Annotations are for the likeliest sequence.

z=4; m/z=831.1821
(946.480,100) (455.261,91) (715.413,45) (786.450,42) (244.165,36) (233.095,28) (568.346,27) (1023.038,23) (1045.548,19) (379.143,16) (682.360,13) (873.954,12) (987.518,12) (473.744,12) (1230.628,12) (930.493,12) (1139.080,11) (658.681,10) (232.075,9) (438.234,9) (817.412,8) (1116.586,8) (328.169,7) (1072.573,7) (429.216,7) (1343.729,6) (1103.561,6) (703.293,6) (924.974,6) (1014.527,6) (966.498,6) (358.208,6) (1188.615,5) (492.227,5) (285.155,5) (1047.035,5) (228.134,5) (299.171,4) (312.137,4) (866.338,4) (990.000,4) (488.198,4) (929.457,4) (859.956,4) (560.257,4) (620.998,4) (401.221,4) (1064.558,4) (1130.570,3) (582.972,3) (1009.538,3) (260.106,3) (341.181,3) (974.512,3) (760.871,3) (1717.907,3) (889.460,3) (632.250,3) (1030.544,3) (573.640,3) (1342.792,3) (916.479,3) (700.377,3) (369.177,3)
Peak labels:
* 228.134 = y_4 2+
* 232.075 = int(C(cam)A)
* 233.095 = b_2
* 244.165 = y_2
* 260.106 = int(VC(cam))
* 285.155 = int(GVQ)
* 299.171 = int(LNA)
* 312.137 = b_3-H2O
* 328.169 = int(PVM)
* 341.181 = y_3-NH3
* 358.208 = y_3
* 379.143 = int(C(cam)AF)
* 401.221 = a_4
* 429.216 = b_4
* 438.234 = y_4-NH3
* 455.261 = y_4
* 473.744 = y_8 2+
* 488.198 = int(PVMC(cam))
* 492.227 = int(C(cam)AFL)
* 560.257 = b_5
* 568.346 = y_5
* 632.250 = int(PVMC(cam)GS)
* 715.413 = y_6
* 786.450 = y_7
* 929.457 = y_8-NH3
* 946.480 = y_8
* 990.000 = b_18 2+
* 1030.544 = y_28 3+
* 1045.548 = y_9
* 1103.561 = b_20 2+
* 1116.586 = y_10
* 1130.570 = b_21-NH3 2+
* 1139.080 = b_21 2+
* 1188.615 = b_22 2+
* 1230.628 = y_11
Potential peptides:
  MTPVMC(cam)GSAYKNKGVQLLLNAVC(cam)AFLPNPK: 90%
Modified residues: carbamidomethylation on C6 and carbamidomethylation on C23
Calculated mass: 3320.6906 Da
Mass error: +2.6 ppm
Explained intensity: 76%
Bond coverage: 14 of 29
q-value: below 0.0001
Source protein: Elongation factor G 1 (fusA1, Q1D9P5)
Position in protein: 256-285
Organism: Myxococcus xanthus
Order taken from the database: M1-T2, P3-V4, C6-L18, P29-K30

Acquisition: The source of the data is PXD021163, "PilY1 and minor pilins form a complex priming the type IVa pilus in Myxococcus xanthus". Derived from Myxococcus xanthus DK 1622. Conditions of this sample: strain: DK1622 derivative. Peptides were produced with trypsin as the protease. Which instrument? Q Exactive.